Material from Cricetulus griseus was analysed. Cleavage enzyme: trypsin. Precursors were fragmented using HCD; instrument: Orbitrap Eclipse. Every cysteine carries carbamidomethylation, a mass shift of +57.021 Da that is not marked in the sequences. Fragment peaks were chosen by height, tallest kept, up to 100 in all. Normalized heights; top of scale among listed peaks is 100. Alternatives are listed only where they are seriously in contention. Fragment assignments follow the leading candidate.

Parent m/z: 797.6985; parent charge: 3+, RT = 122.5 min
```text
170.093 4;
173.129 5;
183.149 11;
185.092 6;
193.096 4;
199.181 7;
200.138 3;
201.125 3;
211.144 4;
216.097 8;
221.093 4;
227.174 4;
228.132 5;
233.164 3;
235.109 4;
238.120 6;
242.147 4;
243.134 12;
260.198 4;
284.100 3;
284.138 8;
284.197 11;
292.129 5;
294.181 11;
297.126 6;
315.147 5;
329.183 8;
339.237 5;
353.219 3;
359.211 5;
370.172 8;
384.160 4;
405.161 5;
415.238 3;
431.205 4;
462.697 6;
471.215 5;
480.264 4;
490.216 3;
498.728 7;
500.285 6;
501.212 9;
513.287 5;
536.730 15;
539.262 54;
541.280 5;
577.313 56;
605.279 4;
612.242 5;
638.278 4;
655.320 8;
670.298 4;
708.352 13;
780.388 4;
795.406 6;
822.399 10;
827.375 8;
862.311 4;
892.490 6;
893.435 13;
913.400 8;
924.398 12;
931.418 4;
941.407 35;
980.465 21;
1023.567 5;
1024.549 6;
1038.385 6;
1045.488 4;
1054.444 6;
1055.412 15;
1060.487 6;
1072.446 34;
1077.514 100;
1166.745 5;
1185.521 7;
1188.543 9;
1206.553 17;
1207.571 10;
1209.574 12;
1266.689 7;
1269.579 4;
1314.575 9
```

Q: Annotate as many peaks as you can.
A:
mz,ion
173.129,int IS-CO
183.149,a_2+
185.092,int PS
201.125,int IS
211.144,b_2+
243.134,int LE
284.138,int PW
294.181,y_2+
370.172,int PSAN
431.205,int PWF
480.264,y_3+
501.212,int PSANM
539.262,y_9++
541.280,b_5+
577.313,y_4+
655.320,b_6+
708.352,y_5+
822.399,y_6+
827.375,b_8+
893.435,y_7+
941.407,b_9+
980.465,y_8+
1054.444,b_10-H2O+
1055.412,b_10-NH3+
1060.487,y_9-NH3+
1072.446,b_10+
1077.514,y_9+
1185.521,b_11+
1188.543,y_10-H2O+
1206.553,y_10+
1314.575,b_12+

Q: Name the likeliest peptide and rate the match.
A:
1. PISGWNGDNMLEPSANMPWFK (high)

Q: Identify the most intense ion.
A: m/z 1077.514 represents y_9+, namely the last 9 residues (PSANMPWFK), charge 1+.

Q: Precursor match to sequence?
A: The calculated m/z equals 797.7014; accordingly, the error equals -3.6 ppm.

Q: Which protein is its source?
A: Elongation factor 1-alpha 1 (EEF1A1, P62629), residues 192 to 212; number of other genes with the same peptide: 5.